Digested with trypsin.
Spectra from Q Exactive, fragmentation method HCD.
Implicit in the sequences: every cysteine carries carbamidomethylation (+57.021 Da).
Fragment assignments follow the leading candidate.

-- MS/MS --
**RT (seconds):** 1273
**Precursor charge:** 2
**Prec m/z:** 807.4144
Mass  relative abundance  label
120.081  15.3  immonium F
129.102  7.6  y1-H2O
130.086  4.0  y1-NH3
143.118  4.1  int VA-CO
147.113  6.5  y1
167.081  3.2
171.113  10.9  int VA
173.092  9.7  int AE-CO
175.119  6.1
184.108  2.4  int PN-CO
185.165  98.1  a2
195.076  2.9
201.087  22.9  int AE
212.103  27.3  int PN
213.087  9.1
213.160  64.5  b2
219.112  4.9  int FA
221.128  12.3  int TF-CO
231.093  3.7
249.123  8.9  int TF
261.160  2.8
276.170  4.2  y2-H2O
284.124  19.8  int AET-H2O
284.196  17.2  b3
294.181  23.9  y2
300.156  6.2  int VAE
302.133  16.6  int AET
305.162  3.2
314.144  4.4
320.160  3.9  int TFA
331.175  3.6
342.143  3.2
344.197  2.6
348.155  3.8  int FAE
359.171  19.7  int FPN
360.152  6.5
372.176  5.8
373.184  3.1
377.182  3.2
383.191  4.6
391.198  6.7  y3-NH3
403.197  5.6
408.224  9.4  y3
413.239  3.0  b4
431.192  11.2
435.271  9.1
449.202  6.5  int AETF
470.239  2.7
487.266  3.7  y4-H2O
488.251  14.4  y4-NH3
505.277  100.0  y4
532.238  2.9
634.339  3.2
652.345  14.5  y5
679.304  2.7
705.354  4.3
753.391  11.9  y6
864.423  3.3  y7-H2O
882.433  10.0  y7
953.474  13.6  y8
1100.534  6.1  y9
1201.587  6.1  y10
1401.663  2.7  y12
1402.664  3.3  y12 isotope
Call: IVAETFAETFPNFK
Conf.: 99%
Molecular formula: C77H112N16O22; Calculated mass: 1612.8137 Da; Precursor error: +0.3 ppm; Explained intensity: 85%; Bond coverage: 12 of 13; Residues whose order the peaks leave open: I1-V2